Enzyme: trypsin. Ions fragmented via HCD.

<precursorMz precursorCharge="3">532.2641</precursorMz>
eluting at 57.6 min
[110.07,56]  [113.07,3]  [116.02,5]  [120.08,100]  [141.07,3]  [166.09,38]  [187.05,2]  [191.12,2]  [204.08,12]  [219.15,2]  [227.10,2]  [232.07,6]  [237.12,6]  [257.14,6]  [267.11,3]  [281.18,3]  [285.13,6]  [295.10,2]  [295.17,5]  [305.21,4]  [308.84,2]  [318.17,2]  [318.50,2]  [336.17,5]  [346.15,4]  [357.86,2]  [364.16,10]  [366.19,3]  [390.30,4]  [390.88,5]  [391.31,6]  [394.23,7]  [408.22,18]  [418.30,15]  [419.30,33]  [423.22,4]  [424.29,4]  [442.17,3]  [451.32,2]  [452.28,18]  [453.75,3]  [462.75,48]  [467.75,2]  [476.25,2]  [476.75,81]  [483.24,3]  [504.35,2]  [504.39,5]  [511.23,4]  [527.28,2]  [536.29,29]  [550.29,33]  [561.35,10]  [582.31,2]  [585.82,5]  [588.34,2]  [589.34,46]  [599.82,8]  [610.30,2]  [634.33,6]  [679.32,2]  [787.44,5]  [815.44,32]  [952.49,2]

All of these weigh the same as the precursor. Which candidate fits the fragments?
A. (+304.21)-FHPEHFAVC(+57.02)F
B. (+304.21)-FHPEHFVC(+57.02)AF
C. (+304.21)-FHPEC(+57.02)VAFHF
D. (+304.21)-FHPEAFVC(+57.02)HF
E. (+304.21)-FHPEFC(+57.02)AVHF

B, sequence (+304.21)-FHPEHFVC(+57.02)AF. A count of matched b and y ions gives 9 for A, 11 for B, 6 for C, 6 for D and 6 for E.

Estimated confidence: 99%
What each peak is:
120.08	imm F
476.75	b5++
110.07	imm H
589.34	b2
166.09	y1
550.29	b6++
815.44	b4
408.22	b4++
452.28	b1
204.08	internal-C(+57.02)A-CO
561.35	a2
364.16	internal-HPE
599.82	b7++
237.12	y2
232.07	internal-C(+57.02)A
257.14	internal-HF-CO
285.13	internal-HF
787.44	a4
295.17	b2++
305.21	cleaved tag
511.23	internal-PEHF
424.29	a1
346.15	internal-HPE-H2O
267.11	internal-EH
227.10	internal-PE
952.49	b5
610.30	internal-PEHFV
467.75	b5-H2O++